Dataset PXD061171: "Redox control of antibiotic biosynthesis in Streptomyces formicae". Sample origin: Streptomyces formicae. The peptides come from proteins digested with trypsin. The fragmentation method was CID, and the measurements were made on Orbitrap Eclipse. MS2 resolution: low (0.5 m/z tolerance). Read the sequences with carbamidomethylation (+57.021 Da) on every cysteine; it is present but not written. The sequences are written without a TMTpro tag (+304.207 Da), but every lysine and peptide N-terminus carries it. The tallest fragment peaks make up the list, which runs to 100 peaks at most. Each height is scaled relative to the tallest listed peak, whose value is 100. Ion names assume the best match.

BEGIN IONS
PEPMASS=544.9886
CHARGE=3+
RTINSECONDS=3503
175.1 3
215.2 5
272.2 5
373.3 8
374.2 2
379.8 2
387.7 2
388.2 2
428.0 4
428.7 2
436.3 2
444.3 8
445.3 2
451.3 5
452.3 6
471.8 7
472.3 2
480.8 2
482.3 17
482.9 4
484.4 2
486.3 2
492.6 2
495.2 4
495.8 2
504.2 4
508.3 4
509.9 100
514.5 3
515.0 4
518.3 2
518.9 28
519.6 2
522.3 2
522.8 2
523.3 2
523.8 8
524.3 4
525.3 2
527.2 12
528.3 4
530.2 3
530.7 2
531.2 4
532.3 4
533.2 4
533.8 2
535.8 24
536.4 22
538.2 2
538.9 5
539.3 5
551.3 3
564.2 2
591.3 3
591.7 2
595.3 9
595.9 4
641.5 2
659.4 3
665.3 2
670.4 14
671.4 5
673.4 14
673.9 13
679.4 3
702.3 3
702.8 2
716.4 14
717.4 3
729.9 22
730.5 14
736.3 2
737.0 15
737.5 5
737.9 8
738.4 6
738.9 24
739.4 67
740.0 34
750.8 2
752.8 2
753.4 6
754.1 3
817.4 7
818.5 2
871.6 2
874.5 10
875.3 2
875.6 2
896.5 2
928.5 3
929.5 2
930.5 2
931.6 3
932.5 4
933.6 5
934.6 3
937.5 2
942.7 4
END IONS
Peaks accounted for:
175.1  y1
444.3  y4
670.4  y6
452.3  b1
551.3  b2
679.4  b3
482.3  b6^2
595.3  b8^2
673.4  b10^2
729.9  b11^2
445.3  y4 M+1
671.4  y6 M+1
Proposed peptide: FVQAGRPEGVIR
Est. probability: 90%
Precursor error: +0.5 ppm
Intensity explained: 15%
Backbone bonds with an ion: 7 of 11
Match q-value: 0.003
Source protein: Uncharacterized protein (KY5_1170c, A0A291Q3U5)
Position in protein: 152-163
Protein's organism: Streptomyces formicae
Measured neutral mass: 1631.944 Da
Order taken from the database: A4-R6, P7-E8, G9-V10